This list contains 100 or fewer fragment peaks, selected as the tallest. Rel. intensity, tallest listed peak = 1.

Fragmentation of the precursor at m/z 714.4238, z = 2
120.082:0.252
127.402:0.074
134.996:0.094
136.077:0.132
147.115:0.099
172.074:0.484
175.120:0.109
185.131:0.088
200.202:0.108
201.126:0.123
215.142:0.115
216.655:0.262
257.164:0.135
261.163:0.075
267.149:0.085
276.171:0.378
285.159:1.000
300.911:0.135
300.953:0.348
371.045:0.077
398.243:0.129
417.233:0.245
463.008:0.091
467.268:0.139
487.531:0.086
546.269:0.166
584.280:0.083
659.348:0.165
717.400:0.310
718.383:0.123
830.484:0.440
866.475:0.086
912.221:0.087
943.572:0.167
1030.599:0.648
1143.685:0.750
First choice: NGILSILNVIDTR (prob. 0.99)
Molecular formula: C62H110N18O20 | Calculated monoisotopic mass: 1426.8144 Da | Source protein: Universal stress protein (KII88_08655, A0AB35G1F1) | Residues: 35-47 | Neutral mass: 1426.833 Da | Order not shown by the fragments: N1-G2, N8-D11
Peaks accounted for: 172.074 [b2], 175.120 [y1], 201.126 [int(LS)], 257.164 [a3], 267.149 [b3-H2O], 276.171 [y2], 285.159 [b3], 398.243 [b4], 467.268 [b5-H2O], 717.400 [y6], 830.484 [y7], 943.572 [y8], 1030.599 [y9], 1143.685 [y10]

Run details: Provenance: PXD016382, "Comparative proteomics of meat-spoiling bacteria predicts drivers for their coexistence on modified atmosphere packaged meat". Recorded for this sample: material: bacterial cells; medium: meat simulation medium; time: exponential growth phase. The sample was digested using trypsin. Peptides were fragmented with HCD and the spectra were recorded on Q Exactive HF-X.